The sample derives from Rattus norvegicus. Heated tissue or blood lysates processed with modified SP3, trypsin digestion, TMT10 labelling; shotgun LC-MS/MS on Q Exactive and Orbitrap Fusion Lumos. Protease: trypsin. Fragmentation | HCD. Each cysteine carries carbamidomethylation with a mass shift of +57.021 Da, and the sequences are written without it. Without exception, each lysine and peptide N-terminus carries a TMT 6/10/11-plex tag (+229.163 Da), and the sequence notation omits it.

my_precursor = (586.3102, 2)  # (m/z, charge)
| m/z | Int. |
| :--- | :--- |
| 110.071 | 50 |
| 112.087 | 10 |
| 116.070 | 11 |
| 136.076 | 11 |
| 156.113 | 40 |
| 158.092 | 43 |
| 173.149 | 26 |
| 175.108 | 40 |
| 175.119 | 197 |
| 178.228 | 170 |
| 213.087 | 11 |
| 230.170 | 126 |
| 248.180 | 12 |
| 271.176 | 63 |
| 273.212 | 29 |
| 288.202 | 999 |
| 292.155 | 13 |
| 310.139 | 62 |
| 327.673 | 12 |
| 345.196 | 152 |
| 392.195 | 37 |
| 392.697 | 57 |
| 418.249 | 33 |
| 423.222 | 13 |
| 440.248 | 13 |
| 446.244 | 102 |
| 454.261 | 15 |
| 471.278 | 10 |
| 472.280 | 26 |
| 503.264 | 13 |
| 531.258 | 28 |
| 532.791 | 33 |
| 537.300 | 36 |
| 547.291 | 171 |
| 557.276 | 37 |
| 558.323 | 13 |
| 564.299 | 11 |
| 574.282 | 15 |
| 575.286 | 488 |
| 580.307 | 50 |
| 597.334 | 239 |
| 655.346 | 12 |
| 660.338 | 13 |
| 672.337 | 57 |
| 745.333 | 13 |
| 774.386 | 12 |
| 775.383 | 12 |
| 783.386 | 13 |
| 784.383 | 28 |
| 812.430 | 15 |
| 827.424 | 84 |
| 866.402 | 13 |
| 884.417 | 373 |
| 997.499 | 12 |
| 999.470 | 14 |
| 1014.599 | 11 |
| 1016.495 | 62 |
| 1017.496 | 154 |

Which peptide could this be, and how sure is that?
DTEPPDLR (prob. 0.99)

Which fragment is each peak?
ion	m/z
immonium R-NH3	112.087
y_1-NH3	158.092
y_1	175.119
internal PD	213.087
whole tag	230.170
y_2-NH3	271.176
y_2	288.202
internal PPD	310.139
b_1	345.196
a_2	418.249
internal PPDL	423.222
b_2	446.244
a_3	547.291
b_3-H2O	557.276
b_3	575.286
y_5-NH3	580.307
y_5	597.334
b_4	672.337
y_7	827.424
b_6-H2O	866.402
b_6	884.417
b_7	997.499

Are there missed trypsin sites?
Missed sites: 0.

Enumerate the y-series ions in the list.
y1, y2, y5 and y7.

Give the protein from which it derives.
WD repeat-containing protein 19 (Wdr19, F1LV01), residues 643 to 650 (other genes whose proteins hold it: 1).